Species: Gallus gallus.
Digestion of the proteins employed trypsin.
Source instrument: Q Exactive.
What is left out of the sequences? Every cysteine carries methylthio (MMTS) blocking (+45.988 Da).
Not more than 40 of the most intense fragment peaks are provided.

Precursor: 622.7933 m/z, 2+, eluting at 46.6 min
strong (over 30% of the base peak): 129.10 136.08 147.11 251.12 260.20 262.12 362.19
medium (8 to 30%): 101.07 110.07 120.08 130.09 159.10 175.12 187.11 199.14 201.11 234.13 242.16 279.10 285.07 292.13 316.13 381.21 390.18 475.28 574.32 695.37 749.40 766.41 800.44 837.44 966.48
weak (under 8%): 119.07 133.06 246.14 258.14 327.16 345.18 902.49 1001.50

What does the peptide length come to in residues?
Residues: 11.

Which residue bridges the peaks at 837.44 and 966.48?
The observed gap, 129.04, agrees with the residue mass of glutamate (E), 129.04.

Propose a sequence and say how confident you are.
1. YDEAAGYIQSK (99%)

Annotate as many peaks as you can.
Imm-Y 136.08, y1 147.11, y1-H2O 129.10, b2 279.10, y7 766.41, y1-NH3 130.09, y6 695.37, internal AGY 292.13, y4 475.28, y8 837.44, y9 966.48, y3-NH3 345.18

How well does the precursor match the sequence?
Taking 622.7933 as the calculated m/z, the error equals 0.0 ppm.

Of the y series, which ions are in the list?
y1, y4, y6, y7, y8 and y9.